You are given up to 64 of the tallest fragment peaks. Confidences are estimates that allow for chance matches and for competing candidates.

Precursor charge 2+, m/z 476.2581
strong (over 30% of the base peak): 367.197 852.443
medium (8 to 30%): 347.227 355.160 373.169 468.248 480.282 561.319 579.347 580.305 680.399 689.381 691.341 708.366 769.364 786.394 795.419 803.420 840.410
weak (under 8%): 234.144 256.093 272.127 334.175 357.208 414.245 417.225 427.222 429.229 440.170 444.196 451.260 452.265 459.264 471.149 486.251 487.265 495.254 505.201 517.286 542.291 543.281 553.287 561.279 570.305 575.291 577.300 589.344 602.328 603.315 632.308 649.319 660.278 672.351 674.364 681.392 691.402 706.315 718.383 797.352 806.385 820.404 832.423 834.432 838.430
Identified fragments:
b3 272.13
int LYG 334.18
b4-18 355.16
y3 367.20
b4 373.17
y4 480.28
y5 579.35
y6 680.40
y7 795.42
y8-18 834.43
y8 852.44
Hits:
1. VGDTVLYGK, probability 99%
Mods: none | Molecular formula: C43H70N10O14 | Calculated monoisotopic mass: 950.5073 Da | Bond coverage: 6 of 8 | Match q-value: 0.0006 | Neutral mass: 950.502 Da | Residues whose order the peaks leave open: Y7-K9
Another precursor seems to contribute: FNQDVLSK, 2+, precursor 475.75. Ions: y2 234.14, y3 347.23, b4 505.20, y5 561.32, y6 689.38, y7 803.42

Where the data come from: organism=Flavobacterium sp. F52. Sample details: material: whole cells; medium: minimal A medium with glucose. Proteins were digested with trypsin. The mass spectrometer used for acquisition was Orbitrap Fusion.